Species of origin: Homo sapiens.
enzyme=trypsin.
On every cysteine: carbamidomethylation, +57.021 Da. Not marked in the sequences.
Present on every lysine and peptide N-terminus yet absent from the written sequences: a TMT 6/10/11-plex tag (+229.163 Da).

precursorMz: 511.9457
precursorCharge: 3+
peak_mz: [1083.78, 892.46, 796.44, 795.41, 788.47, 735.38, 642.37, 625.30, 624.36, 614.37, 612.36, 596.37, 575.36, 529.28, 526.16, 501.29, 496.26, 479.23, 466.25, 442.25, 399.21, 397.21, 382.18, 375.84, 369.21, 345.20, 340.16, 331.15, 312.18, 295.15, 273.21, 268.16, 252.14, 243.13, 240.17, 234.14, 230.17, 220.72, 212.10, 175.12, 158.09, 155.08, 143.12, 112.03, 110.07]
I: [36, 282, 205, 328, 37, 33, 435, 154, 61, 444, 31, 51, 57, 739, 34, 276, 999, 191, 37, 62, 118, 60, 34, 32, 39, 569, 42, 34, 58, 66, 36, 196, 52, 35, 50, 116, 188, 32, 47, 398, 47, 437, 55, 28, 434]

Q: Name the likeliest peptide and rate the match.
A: DPSLPGLEPSHR
Probability: 99%

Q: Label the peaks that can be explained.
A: 496.26 -> y4, 529.28 -> b3, 345.20 -> b1, 614.37 -> a4, 155.08 -> int PG, 642.37 -> b4, 110.07 -> imm. H, 175.12 -> y1, 795.41 -> y7, 892.46 -> y8, 501.29 -> a3, 796.44 -> b6, 268.16 -> int LPG, 479.23 -> y4-NH3, 230.17 -> tag ion, 625.30 -> y5, 399.21 -> y3, 295.15 -> y2-NH3, 442.25 -> b2, 624.36 -> b4-H2O, 397.21 -> int PGLE, 312.18 -> y2, 158.09 -> y1-NH3, 243.13 -> int LE, 382.18 -> y3-NH3

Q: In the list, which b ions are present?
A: b1, b2, b3, b4 and b6.